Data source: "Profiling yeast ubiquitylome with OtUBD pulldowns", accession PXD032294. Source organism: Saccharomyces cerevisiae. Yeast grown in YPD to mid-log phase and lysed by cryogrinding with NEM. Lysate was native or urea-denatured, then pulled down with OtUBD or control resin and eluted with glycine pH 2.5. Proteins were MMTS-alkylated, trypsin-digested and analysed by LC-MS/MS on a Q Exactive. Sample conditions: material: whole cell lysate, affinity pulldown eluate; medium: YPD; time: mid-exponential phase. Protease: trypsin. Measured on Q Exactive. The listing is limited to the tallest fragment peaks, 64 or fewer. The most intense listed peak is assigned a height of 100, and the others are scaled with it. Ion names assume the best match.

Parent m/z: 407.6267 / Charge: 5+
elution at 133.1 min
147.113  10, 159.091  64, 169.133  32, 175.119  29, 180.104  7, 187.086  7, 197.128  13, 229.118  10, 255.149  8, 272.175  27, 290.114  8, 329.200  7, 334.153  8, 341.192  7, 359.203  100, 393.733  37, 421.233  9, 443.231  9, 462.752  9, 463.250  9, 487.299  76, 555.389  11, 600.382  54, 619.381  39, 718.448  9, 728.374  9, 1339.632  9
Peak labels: 159.091 is Imm-W; 175.119 is y1; 180.104 is y3²⁺; 229.118 is b2; 334.153 is int FW; 341.192 is y3-H2O; 359.203 is y3; 393.733 is y6²⁺; 421.233 is b7²⁺; 487.299 is y4; 600.382 is y5; 728.374 is b6
Peptide call: IDKFHSIM[Oxidation]LFWLKPSR 99%
Modified residues: oxidation on M8
Elemental formula: C97H148N24O22S
Calculated monoisotopic mass: 2033.0921 Da
Backbone bonds with an ion: 8 of 15
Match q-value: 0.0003